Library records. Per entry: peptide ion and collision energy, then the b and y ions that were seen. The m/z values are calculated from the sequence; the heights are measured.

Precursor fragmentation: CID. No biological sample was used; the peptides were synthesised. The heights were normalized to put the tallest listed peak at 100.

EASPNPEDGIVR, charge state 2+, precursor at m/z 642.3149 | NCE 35
m/z: 201.087; Int: 1 (b2) / m/z: 274.187; Int: 7 (y2) / m/z: 288.119; Int: 3 (b3) / m/z: 344.685; Int: 1 (y6++) / m/z: 385.172; Int: 1 (b4) /
m/z: 387.271; Int: 1 (y3) / m/z: 393.211; Int: 2 (y7++) / m/z: 444.293; Int: 11 (y4) / m/z: 450.233; Int: 2 (y8++) / m/z: 498.759; Int: 100 (y9++) /
m/z: 499.215; Int: 100 (b5) / m/z: 542.275; Int: 51 (y10++) / m/z: 559.320; Int: 7 (y5) / m/z: 577.794; Int: 1 (y11++) / m/z: 596.267; Int: 1 (b6) /
m/z: 688.362; Int: 3 (y6) / m/z: 725.310; Int: 1 (b7) / m/z: 785.415; Int: 63 (y7) / m/z: 840.337; Int: 3 (b8) / m/z: 897.358; Int: 1 (b9) /
m/z: 899.458; Int: 5 (y8) / m/z: 996.511; Int: 25 (y9) / m/z: 1010.443; Int: 1 (b10) / m/z: 1083.543; Int: 4 (y10) / m/z: 1109.511; Int: 2 (b11) /
m/z: 1154.580; Int: 1 (y11)

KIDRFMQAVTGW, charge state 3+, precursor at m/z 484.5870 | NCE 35
m/z: 205.097; Int: 14 (y1) / m/z: 242.186; Int: 1 (b2) / m/z: 257.161; Int: 1 (b4++) / m/z: 262.119; Int: 13 (y2) / m/z: 330.695; Int: 1 (b5++) /
m/z: 357.213; Int: 1 (b3) / m/z: 363.166; Int: 12 (y3) / m/z: 396.215; Int: 1 (b6++) / m/z: 460.245; Int: 1 (b7++) / m/z: 462.235; Int: 1 (y4) /
m/z: 495.763; Int: 2 (b8++) / m/z: 513.314; Int: 1 (b4) / m/z: 533.272; Int: 1 (y5) / m/z: 545.297; Int: 30 (b9++) / m/z: 548.274; Int: 1 (y9++) /
m/z: 595.821; Int: 35 (b10++) / m/z: 624.332; Int: 100 (b11++) / m/z: 660.383; Int: 1 (b5) / m/z: 791.423; Int: 1 (b6) / m/z: 792.371; Int: 1 (y7) /
m/z: 919.482; Int: 1 (b7) / m/z: 990.519; Int: 1 (b8) / m/z: 1089.587; Int: 1 (b9)

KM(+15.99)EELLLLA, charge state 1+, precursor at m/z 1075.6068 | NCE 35
m/z: 316.223; Int: 1 (y3) / m/z: 405.180; Int: 1 (b3) / m/z: 429.307; Int: 1 (y4) / m/z: 534.223; Int: 1 (b4) / m/z: 542.391; Int: 1 (y5) /
m/z: 647.307; Int: 5 (b5) / m/z: 671.434; Int: 1 (y6) / m/z: 760.391; Int: 17 (b6) / m/z: 800.476; Int: 1 (y7) / m/z: 873.475; Int: 53 (b7) /
m/z: 947.512; Int: 1 (y8) / m/z: 986.559; Int: 100 (b8)

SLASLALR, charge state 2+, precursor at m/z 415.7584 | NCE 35
m/z: 175.119; Int: 3 (y1) / m/z: 201.123; Int: 37 (b2) / m/z: 272.160; Int: 11 (b3) / m/z: 280.182; Int: 1 (y5++) / m/z: 288.203; Int: 6 (y2) /
m/z: 315.700; Int: 3 (y6++) / m/z: 359.193; Int: 26 (b4) / m/z: 359.240; Int: 26 (y3) / m/z: 372.242; Int: 1 (y7++) / m/z: 472.277; Int: 18 (b5) /
m/z: 472.324; Int: 18 (y4) / m/z: 543.314; Int: 7 (b6) / m/z: 559.356; Int: 26 (y5) / m/z: 630.393; Int: 100 (y6) / m/z: 656.398; Int: 3 (b7) /
m/z: 743.477; Int: 1 (y7)

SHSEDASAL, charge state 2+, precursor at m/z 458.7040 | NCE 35
m/z: 132.102; Int: 7 (y1) / m/z: 203.139; Int: 15 (y2) / m/z: 221.090; Int: 1 (b4++) / m/z: 225.098; Int: 1 (b2) / m/z: 290.171; Int: 6 (y3) /
m/z: 312.130; Int: 1 (b3) / m/z: 314.122; Int: 1 (b6++) / m/z: 357.638; Int: 1 (b7++) / m/z: 361.208; Int: 3 (y4) / m/z: 393.157; Int: 64 (b8++) /
m/z: 415.188; Int: 1 (y8++) / m/z: 441.173; Int: 20 (b4) / m/z: 476.235; Int: 2 (y5) / m/z: 556.200; Int: 2 (b5) / m/z: 627.237; Int: 11 (b6) /
m/z: 692.310; Int: 1 (y7) / m/z: 714.269; Int: 29 (b7) / m/z: 785.306; Int: 100 (b8)

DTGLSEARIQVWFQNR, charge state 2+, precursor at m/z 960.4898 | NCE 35
m/z: 289.162; Int: 1 (y2) / m/z: 387.187; Int: 1 (b4) / m/z: 415.704; Int: 1 (b8++) / m/z: 417.220; Int: 2 (y3) / m/z: 472.246; Int: 2 (b9++) /
m/z: 474.219; Int: 1 (b5) / m/z: 536.275; Int: 1 (b10++) / m/z: 564.289; Int: 10 (y4) / m/z: 603.262; Int: 2 (b6) / m/z: 623.844; Int: 3 (y9++) /
m/z: 659.362; Int: 100 (y10++) / m/z: 674.299; Int: 2 (b7) / m/z: 723.884; Int: 6 (y11++) / m/z: 750.368; Int: 30 (y5) / m/z: 752.383; Int: 3 (b13++) /
m/z: 767.400; Int: 6 (y12++) / m/z: 816.412; Int: 2 (b14++) / m/z: 823.942; Int: 5 (y13++) / m/z: 830.400; Int: 14 (b8) / m/z: 849.437; Int: 17 (y6) /
m/z: 852.452; Int: 16 (y14++) / m/z: 873.434; Int: 3 (b15++) / m/z: 943.484; Int: 36 (b9) / m/z: 977.495; Int: 16 (y7) / m/z: 1071.543; Int: 11 (b10) /
m/z: 1090.579; Int: 24 (y8) / m/z: 1170.611; Int: 22 (b11) / m/z: 1246.680; Int: 1 (y9) / m/z: 1317.717; Int: 1 (y10) / m/z: 1356.691; Int: 16 (b12) /
m/z: 1446.760; Int: 1 (y11) / m/z: 1503.759; Int: 12 (b13) / m/z: 1631.818; Int: 8 (b14) / m/z: 1646.876; Int: 1 (y13) / m/z: 1703.898; Int: 1 (y14) /
m/z: 1745.861; Int: 10 (b15)

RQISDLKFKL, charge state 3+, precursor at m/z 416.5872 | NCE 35
m/z: 132.102; Int: 3 (y1) / m/z: 143.087; Int: 1 (b2++) / m/z: 199.629; Int: 1 (b3++) / m/z: 204.136; Int: 1 (y3++) / m/z: 243.145; Int: 1 (b4++) /
m/z: 260.197; Int: 1 (y2) / m/z: 268.184; Int: 3 (y4++) / m/z: 285.167; Int: 8 (b2) / m/z: 300.659; Int: 1 (b5++) / m/z: 324.726; Int: 100 (y5++) /
m/z: 357.201; Int: 1 (b6++) / m/z: 382.239; Int: 1 (y6++) / m/z: 407.265; Int: 16 (y3) / m/z: 421.248; Int: 1 (b7++) / m/z: 425.755; Int: 1 (y7++) /
m/z: 482.297; Int: 1 (y8++) / m/z: 485.283; Int: 2 (b4) / m/z: 494.782; Int: 2 (b8++) / m/z: 535.360; Int: 9 (y4) / m/z: 546.327; Int: 1 (y9++) /
m/z: 558.830; Int: 7 (b9++) / m/z: 600.310; Int: 53 (b5) / m/z: 648.444; Int: 1 (y5) / m/z: 713.394; Int: 3 (b6) / m/z: 763.471; Int: 1 (y6) /
m/z: 841.489; Int: 2 (b7) / m/z: 850.503; Int: 1 (y7) / m/z: 963.587; Int: 1 (y8) / m/z: 988.557; Int: 1 (b8)

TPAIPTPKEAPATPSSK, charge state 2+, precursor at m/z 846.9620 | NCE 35
m/z: 270.145; Int: 11 (b3) / m/z: 321.177; Int: 1 (y3) / m/z: 379.706; Int: 1 (y8++) / m/z: 383.229; Int: 13 (b4) / m/z: 403.742; Int: 1 (b8++) /
m/z: 418.230; Int: 12 (y4) / m/z: 444.227; Int: 1 (y9++) / m/z: 468.263; Int: 1 (b9++) / m/z: 480.282; Int: 1 (b5) / m/z: 503.782; Int: 1 (b10++) /
m/z: 508.275; Int: 1 (y10++) / m/z: 519.277; Int: 2 (y5) / m/z: 552.308; Int: 1 (b11++) / m/z: 556.801; Int: 7 (y11++) / m/z: 581.329; Int: 3 (b6) /
m/z: 590.314; Int: 1 (y6) / m/z: 607.325; Int: 1 (y12++) / m/z: 638.351; Int: 8 (b13++) / m/z: 655.851; Int: 17 (y13++) / m/z: 678.382; Int: 1 (b7) /
m/z: 687.367; Int: 10 (y7) / m/z: 712.393; Int: 16 (y14++) / m/z: 730.393; Int: 1 (b15++) / m/z: 747.912; Int: 13 (y15++) / m/z: 758.404; Int: 6 (y8) /
m/z: 796.438; Int: 6 (y16++) / m/z: 806.477; Int: 5 (b8) / m/z: 887.447; Int: 3 (y9) / m/z: 935.520; Int: 3 (b9) / m/z: 1006.557; Int: 6 (b10) /
m/z: 1015.542; Int: 2 (y10) / m/z: 1103.609; Int: 1 (b11) / m/z: 1112.595; Int: 14 (y11) / m/z: 1174.647; Int: 3 (b12) / m/z: 1213.642; Int: 4 (y12) /
m/z: 1275.694; Int: 17 (b13) / m/z: 1310.695; Int: 100 (y13) / m/z: 1372.747; Int: 1 (b14) / m/z: 1423.779; Int: 2 (y14) / m/z: 1459.779; Int: 1 (b15) /
m/z: 1494.816; Int: 1 (y15) / m/z: 1546.811; Int: 2 (b16)

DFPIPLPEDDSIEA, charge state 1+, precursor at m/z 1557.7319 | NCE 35
m/z: 473.239; Int: 1 (b4) / m/z: 534.241; Int: 1 (y5) / m/z: 570.292; Int: 1 (b5) / m/z: 649.268; Int: 2 (y6) / m/z: 683.376; Int: 2 (b6) /
m/z: 778.310; Int: 1 (y7) / m/z: 780.429; Int: 1 (b7) / m/z: 875.363; Int: 59 (y8) / m/z: 909.472; Int: 2 (b8) / m/z: 988.447; Int: 1 (y9) /
m/z: 1024.499; Int: 2 (b9) / m/z: 1085.500; Int: 100 (y10) / m/z: 1139.526; Int: 4 (b10) / m/z: 1198.584; Int: 2 (y11) / m/z: 1226.558; Int: 4 (b11) /
m/z: 1295.637; Int: 41 (y12) / m/z: 1339.642; Int: 23 (b12) / m/z: 1442.705; Int: 4 (y13) / m/z: 1468.684; Int: 21 (b13)

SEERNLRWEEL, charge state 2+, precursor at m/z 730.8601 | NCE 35
m/z: 217.082; Int: 1 (b2) / m/z: 261.145; Int: 1 (y2) / m/z: 346.124; Int: 1 (b3) / m/z: 365.180; Int: 1 (b6++) / m/z: 390.187; Int: 1 (y3) /
m/z: 423.229; Int: 2 (y6++) / m/z: 443.230; Int: 9 (b7++) / m/z: 480.251; Int: 3 (y7++) / m/z: 502.226; Int: 14 (b4) / m/z: 536.270; Int: 14 (b8++) /
m/z: 558.301; Int: 33 (y8++) / m/z: 576.266; Int: 4 (y4) / m/z: 600.791; Int: 36 (b9++) / m/z: 616.269; Int: 10 (b5) / m/z: 622.823; Int: 100 (y9++) /
m/z: 665.313; Int: 41 (b10++) / m/z: 687.344; Int: 15 (y10++) / m/z: 845.452; Int: 3 (y6) / m/z: 885.454; Int: 2 (b7) / m/z: 959.495; Int: 9 (y7) /
m/z: 1329.618; Int: 1 (b10)